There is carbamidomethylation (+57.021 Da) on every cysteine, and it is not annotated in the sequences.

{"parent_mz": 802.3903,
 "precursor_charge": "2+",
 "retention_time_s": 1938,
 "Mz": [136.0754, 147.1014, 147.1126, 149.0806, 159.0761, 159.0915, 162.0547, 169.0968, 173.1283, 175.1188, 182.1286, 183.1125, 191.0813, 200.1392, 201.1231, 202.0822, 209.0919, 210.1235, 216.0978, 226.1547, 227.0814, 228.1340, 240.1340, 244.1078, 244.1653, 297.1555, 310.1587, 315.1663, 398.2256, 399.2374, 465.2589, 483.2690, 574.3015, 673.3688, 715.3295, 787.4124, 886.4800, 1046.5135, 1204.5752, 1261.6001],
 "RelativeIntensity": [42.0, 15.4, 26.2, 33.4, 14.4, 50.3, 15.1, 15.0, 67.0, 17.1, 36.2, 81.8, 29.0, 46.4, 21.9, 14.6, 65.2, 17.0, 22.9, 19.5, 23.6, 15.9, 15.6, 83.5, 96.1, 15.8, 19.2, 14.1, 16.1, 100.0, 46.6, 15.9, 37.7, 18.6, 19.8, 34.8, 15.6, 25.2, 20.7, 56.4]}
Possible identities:
1) WGVGGTCVNVGCIPK: 0.99
PTMs: only the fixed ones; Precursor mass error: +0.9 ppm; Matched intensity: 39%; Source protein: Thioredoxin reductase 1, mitochondrial (Trxr1, P91938); Protein's organism: Drosophila melanogaster; Order taken from the database: W1-G2, G5-T6, G11-I13
Assigned peaks: 147.1126: y1, 244.1653: y2, 574.3015: y5, 673.3688: y6, 787.4124: y7, 886.4800: y8, 1046.5135: y9, 1204.5752: y11, 1261.6001: y12, 244.1078: b2, 226.1547: y2-H2O, 216.0978: internal GGT, 315.1663: internal VGGT, 159.0915: immonium W

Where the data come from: Species sampled: Drosophila melanogaster. The sample: material: ovary; genotype: transgenic Zucchini-TurboID; treatment: bait: Zucchini-TurboID; extract: streptavidin-enriched biotinylated peptides. For digestion, trypsin was used. Instrument: Orbitrap Eclipse, HCD.